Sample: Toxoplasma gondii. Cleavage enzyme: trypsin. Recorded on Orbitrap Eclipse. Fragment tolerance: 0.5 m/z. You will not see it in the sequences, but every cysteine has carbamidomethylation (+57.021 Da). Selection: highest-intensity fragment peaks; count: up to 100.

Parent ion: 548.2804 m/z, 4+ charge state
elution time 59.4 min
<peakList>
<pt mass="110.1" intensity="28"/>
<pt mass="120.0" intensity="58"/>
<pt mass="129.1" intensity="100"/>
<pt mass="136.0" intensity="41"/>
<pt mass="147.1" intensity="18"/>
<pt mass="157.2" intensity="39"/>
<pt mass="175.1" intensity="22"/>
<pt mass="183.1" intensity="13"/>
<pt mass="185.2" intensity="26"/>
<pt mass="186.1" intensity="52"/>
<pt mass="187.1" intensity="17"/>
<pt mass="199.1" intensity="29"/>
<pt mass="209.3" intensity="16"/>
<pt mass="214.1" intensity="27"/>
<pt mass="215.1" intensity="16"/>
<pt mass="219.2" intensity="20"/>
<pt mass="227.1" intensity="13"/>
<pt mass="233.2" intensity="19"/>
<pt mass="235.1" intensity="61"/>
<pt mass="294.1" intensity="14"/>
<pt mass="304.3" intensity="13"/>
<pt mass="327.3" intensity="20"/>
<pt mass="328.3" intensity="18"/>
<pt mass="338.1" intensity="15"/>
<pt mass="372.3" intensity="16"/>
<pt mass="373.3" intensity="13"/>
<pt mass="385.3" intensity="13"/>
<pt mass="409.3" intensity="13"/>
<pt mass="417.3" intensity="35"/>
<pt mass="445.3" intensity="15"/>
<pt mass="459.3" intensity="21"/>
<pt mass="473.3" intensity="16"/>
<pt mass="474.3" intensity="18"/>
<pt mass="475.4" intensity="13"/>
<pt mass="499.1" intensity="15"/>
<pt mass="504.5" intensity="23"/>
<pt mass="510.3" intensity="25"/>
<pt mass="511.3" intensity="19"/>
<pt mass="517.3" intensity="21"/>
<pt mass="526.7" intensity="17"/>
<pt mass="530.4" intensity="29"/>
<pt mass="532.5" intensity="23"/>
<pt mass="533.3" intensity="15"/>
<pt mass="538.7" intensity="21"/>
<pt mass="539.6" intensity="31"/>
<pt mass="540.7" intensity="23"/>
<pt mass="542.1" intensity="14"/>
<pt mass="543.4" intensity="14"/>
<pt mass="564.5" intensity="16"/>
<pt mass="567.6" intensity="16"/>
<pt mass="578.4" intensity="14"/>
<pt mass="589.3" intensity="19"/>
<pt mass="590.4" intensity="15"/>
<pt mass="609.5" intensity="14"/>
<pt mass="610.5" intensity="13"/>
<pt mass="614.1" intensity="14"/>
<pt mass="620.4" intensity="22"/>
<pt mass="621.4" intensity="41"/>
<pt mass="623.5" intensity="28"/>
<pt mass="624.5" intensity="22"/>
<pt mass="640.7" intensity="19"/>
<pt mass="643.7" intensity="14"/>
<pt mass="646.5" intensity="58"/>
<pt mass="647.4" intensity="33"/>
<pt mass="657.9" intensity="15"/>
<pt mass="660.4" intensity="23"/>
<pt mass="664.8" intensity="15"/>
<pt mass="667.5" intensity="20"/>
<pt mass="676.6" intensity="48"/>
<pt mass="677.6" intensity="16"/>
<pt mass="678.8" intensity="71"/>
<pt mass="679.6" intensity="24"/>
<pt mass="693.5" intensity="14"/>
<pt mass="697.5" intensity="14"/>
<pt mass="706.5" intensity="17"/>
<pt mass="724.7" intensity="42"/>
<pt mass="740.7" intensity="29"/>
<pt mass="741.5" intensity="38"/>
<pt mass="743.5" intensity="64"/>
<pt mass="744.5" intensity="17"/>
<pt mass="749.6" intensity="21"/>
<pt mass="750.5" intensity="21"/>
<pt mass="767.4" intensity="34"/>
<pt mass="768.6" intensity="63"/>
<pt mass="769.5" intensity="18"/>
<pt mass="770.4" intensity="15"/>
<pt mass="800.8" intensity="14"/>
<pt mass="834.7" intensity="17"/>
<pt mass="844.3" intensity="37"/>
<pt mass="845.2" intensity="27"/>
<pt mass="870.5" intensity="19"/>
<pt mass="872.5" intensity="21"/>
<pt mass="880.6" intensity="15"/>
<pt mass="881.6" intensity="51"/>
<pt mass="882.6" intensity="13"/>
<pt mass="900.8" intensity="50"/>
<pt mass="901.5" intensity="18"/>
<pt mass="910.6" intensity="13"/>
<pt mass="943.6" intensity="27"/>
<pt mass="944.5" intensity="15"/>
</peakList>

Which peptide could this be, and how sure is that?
{"GVPHLSTFSLAHAEPGGDIER": 0.99}

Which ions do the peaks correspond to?
175.1,y1
304.3,y2
417.3,y3
532.5,y4
589.3,y5
646.5,y6
743.5,y7
872.5,y8
943.6,y9
676.6,y13²⁺
844.3,y16²⁺
900.8,y17²⁺
678.8,y19³⁺
157.2,b2
504.5,b5
724.7,b14²⁺
129.1,a2
110.1,Imm-H
120.0,Imm-F
744.5,y7 13C
944.5,y9 13C